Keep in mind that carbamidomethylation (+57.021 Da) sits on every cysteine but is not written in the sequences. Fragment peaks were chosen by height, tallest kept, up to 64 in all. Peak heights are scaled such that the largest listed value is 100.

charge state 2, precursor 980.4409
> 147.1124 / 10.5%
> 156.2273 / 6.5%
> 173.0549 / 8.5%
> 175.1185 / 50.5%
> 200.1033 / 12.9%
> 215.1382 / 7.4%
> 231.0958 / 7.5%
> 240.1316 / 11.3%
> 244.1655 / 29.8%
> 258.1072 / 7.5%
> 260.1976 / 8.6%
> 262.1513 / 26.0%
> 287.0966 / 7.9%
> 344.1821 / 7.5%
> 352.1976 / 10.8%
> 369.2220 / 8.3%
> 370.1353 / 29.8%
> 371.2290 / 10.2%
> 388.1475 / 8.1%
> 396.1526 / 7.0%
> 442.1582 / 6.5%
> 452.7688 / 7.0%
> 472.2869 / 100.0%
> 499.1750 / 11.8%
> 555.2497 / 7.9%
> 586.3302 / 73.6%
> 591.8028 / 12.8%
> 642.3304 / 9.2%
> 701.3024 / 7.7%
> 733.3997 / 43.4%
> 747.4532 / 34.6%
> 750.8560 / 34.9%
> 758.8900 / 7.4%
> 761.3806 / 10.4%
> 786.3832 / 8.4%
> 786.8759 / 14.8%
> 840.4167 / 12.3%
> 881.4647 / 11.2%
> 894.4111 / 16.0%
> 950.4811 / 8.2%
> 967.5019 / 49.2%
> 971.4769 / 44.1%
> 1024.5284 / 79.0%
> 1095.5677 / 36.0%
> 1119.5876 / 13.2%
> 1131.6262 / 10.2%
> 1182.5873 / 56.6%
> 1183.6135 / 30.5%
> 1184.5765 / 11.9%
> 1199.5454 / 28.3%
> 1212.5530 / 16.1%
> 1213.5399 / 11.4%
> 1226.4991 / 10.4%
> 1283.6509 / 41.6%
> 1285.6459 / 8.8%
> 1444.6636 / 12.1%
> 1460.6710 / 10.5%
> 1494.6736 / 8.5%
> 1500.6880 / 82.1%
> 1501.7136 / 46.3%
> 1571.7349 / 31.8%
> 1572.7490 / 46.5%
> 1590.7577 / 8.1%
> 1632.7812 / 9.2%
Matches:
1. GDNTAGCTSAGPHFNPLSR picked at isotope +1	very likely, 90%
PTMs: only the fixed ones
Chemical formula: C80H123N27O29S
Theoretical neutral mass: 1957.8701 Da
Share of listed intensity explained: 62%
Bond coverage: 14 of 18
Neutral mass: 1958.867 Da (M+1 peak)
Stretches of unproven order: G1-D2, G6-C7, P12-H13, P16-L17
Fragment annotation: y4 472.2869, y14 1500.6880, y9 1024.5284, y5 586.3302, y11 1182.5873, y1 175.1185, y8 967.5019, y15 13C 1572.7490, y6 733.3997, y12 1283.6509, y10 1095.5677, y14 2+ 750.8560, y15 1571.7349, b4-H2O 370.1353, y2 262.1513, y11 2+ 591.8028, b6-NH3 499.1750, b13 1226.4991, y12 2+ 642.3304, b2 173.0549, y15 2+ 786.3832, y8-NH3 950.4811, b4 388.1475, b3 287.0966, b5-NH3 442.1582

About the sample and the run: Species: Homo sapiens. Frag. method: HCD.